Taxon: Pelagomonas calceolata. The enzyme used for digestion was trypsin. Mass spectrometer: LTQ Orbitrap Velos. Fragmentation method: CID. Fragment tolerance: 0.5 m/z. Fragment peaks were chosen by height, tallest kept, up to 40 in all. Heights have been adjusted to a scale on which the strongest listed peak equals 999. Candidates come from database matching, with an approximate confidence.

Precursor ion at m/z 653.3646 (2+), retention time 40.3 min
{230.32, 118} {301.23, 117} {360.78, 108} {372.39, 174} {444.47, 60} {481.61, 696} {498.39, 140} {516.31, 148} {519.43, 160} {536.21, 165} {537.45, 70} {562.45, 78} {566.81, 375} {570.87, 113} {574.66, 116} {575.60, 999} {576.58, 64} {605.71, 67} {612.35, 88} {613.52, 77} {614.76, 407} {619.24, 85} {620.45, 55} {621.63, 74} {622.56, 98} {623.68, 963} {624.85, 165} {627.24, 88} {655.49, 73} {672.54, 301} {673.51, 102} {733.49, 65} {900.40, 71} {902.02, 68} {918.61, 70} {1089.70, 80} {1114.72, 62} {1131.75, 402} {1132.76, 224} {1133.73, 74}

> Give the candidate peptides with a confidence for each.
{"(tmt)-AAFDVANGRR": "99%"}

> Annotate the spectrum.
y6 at 672.54, b1 at 301.23, b2 at 372.39, b3 at 519.43, b5 at 733.49, b7 at 918.61, b9 at 1131.75, y6-NH3 at 655.49, b9-NH3 at 1114.72, y6 isotope at 673.51, b9 isotope at 1132.76

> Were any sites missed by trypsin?
Cleavage was missed after R9, for a total of 1.